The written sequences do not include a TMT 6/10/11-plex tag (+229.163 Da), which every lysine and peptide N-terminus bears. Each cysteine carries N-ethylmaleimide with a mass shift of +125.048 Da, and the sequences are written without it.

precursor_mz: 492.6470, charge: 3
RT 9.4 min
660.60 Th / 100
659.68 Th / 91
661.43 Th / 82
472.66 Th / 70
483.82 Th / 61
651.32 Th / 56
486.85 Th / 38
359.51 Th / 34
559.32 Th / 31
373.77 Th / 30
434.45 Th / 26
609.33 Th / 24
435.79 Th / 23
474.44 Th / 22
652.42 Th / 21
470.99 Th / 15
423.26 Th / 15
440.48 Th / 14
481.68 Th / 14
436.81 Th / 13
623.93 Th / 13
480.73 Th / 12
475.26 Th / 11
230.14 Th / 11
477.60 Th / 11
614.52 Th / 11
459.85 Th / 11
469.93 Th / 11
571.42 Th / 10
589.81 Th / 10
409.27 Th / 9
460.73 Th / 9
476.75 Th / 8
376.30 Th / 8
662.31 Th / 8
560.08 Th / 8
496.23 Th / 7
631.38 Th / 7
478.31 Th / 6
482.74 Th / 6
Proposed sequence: EHLHVVKR
Probability correct: 0.99
PTMs: only the fixed ones
Elemental formula: C61[13C]8H116N18[15N]2O15
Monoisotopic mass: 1474.9138 Da
Mass error: +3.6 ppm
Protein: Protein ERGIC-53 (Lman1, Q9D0F3)
Residues: 448-455
Taxon: Mus musculus
Precursor neutral mass: 1474.919 Da
Order taken from the database: none
Marked peaks:
m/z 373.77: b4(2+)
m/z 423.26: b5(2+)
m/z 434.45: y5(2+)
m/z 472.66: b6(2+)
m/z 478.31: b2-H2O
m/z 486.85: p-H2O(3+)
m/z 496.23: b2
m/z 559.32: y7(2+)
m/z 609.33: b3
m/z 614.52: y3-NH3
m/z 631.38: y3
m/z 651.32: b7(2+)

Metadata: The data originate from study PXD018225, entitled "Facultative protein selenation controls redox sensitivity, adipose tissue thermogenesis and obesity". Material from Mus musculus was analysed. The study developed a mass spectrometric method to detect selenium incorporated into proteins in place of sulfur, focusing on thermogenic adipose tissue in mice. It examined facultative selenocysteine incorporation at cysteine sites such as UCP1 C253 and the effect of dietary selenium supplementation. The digest was prepared with trypsin. Fragmentation was carried out by CID, with LTQ Orbitrap Velos as the instrument. Fragment tolerance: 0.5 m/z.